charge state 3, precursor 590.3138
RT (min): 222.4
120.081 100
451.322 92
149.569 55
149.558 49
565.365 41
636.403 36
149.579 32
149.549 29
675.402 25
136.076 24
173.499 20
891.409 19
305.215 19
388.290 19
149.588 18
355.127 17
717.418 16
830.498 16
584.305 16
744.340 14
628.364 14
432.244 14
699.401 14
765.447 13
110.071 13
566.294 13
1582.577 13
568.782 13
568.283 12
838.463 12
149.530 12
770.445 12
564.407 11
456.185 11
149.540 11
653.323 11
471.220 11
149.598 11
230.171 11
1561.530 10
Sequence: QQDVLC(cam)FLEANK(tmtpro) [99%]
PTMs: carbamidomethylation on C6 and a TMTpro tag on K12
Calculated monoisotopic mass: 1767.9150 Da
Error: +2.6 ppm
Matched intensity: 45%
Bonds covered: 9 of 11
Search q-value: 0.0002
Species: Mus musculus
Measured neutral mass: 1767.920 Da
Stretches of unproven order: Q1-D3
Peak annotations: 120.081 -> imm F, 305.215 -> cleaved tag, 355.127 -> b3-NH3, 451.322 -> y1, 471.220 -> b4, 565.365 -> y2, 566.294 -> b5-H2O, 584.305 -> b5, 636.403 -> y3, 699.401 -> y9^2+, 744.340 -> b6, 765.447 -> y4, 891.409 -> b7

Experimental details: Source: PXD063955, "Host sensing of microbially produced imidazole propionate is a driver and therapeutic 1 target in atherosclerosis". The sample was obtained from Mus musculus. Enzymatic digestion was performed using trypsin. The instrument was Orbitrap Fusion, and the fragmentation method was HCD.